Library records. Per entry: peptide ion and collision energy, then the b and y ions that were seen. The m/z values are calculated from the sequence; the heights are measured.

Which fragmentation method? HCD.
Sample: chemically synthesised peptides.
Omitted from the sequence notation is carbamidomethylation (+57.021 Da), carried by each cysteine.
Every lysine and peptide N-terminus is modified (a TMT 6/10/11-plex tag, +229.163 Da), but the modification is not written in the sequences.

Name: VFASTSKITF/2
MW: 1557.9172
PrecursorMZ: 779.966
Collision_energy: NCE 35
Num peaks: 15
329.24 100 b1
476.31 46 b2
547.34 29 b3
590.36 62 b7++
634.38 21 b4
646.90 38 b8++
697.43 25 b9++
735.42 12 b5
737.48 12 y4
822.46 8 b6
824.51 17 y5
925.56 12 y6
1012.59 21 y7
1083.62 21 y8
1230.69 33 y9

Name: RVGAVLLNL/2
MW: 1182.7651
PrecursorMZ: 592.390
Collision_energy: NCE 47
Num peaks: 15
132.10 18 y1
246.14 20 y2
307.20 78 b4++
356.74 86 b5++
386.27 35 b1
413.28 63 b6++
469.82 12 b7++
485.34 12 b2
526.84 5 b8++
542.36 11 b3
571.38 6 y5
613.40 73 b4
712.47 100 b5
825.55 41 b6
938.63 5 b7

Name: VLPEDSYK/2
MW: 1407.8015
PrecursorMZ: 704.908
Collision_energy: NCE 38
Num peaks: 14
329.24 100 b1
376.28 24 y1
442.32 55 b2
484.25 4 y6++
539.34 8 y2
540.79 1 y7++
626.37 32 y3
668.42 3 b4
741.40 10 y4
783.45 12 b5
870.44 5 y5
967.49 34 y6
1033.54 1 b7
1080.58 10 y7

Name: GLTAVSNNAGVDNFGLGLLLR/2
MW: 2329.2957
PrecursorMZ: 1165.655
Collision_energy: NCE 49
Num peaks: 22
175.12 46 y1
287.19 100 b1
288.20 10 y2
400.28 72 b2
401.29 10 y3
501.32 89 b3
514.37 3 y4
571.39 7 y5
572.36 71 b4
671.43 30 b5
684.48 3 y6
741.50 5 y7
758.46 11 b6
872.50 9 b7
888.57 4 y8
986.55 8 b8
1002.61 18 y9
1057.58 4 b9
1114.61 3 b10
1117.64 2 y10
1273.73 1 y12
1344.76 1 y13

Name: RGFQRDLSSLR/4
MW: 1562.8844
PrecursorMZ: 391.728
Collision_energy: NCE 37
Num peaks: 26
175.12 83 y1
193.64 8 b1++
222.15 6 b2++
231.64 2 y4++
288.20 28 y2
292.18 6 b5+++
295.68 9 b3++
330.52 43 b6+++
359.71 32 b4++
375.24 66 y3
386.27 2 b1
397.23 9 b8+++
423.74 4 y7++
437.76 4 b5++
462.27 100 y4
463.93 6 b10+++
487.77 25 y8++
495.28 8 b6++
551.82 4 b7++
561.31 8 y9++
575.35 36 y5
589.82 25 y10++
595.34 8 b8++
638.85 4 b9++
690.38 21 y6
718.42 8 b4

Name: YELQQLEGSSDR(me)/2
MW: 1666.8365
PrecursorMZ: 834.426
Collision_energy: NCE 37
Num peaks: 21
189.13 100 y1
304.16 4 y2
391.19 3 y3
393.23 34 b1
478.23 4 y4
522.28 73 b2
535.25 42 y5
635.36 35 b3
664.29 12 y6
763.42 38 b4
777.37 11 y7
891.48 36 b5
905.43 11 y8
1004.56 12 b6
1033.49 11 y9
1133.60 10 b7
1146.57 14 y10
1190.63 3 b8
1275.62 10 y11
1277.66 4 b9
1479.72 7 b11

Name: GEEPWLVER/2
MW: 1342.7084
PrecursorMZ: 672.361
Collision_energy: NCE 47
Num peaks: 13
175.12 100 y1
287.19 20 b1
304.16 12 y2
403.23 8 y3
416.23 43 b2
516.31 5 y4
545.28 72 b3
642.33 27 b4
702.39 2 y5
799.45 18 y6
828.41 19 b5
928.49 2 y7
941.49 4 b6

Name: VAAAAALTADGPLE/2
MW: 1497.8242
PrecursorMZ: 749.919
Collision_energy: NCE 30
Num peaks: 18
148.06 5 y1
261.14 11 y2
329.24 8 b1
358.20 84 y3
400.28 7 b2
415.22 42 y4
471.31 11 b3
530.25 16 y5
542.35 22 b4
601.28 9 y6
613.39 51 b5
684.42 100 b6
702.33 6 y7
797.51 86 b7
898.56 45 b8
969.59 6 b9
1084.62 47 b10
1141.64 42 b11

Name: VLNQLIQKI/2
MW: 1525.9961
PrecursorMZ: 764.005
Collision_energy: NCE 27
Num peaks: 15
329.24 48 b1
442.32 31 b2
489.36 19 y2
556.37 16 b3
617.42 28 y3
684.42 18 b4
698.46 100 b8++
730.50 25 y4
797.51 28 b5
843.59 17 y5
910.59 23 b6
971.65 9 y6
1038.65 11 b7
1085.69 18 y7
1198.77 24 y8

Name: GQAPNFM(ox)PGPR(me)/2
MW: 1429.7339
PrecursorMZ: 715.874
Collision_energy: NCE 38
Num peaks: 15
189.13 23 y1
286.19 7 y2
287.19 34 b1
343.21 4 y3
415.25 85 b2
440.26 41 y4
486.29 100 b3
583.34 3 b4
587.30 1 y5
697.38 48 b5
844.45 42 b6
945.46 5 y8
991.49 8 b7
1016.50 1 y9
1145.56 3 b9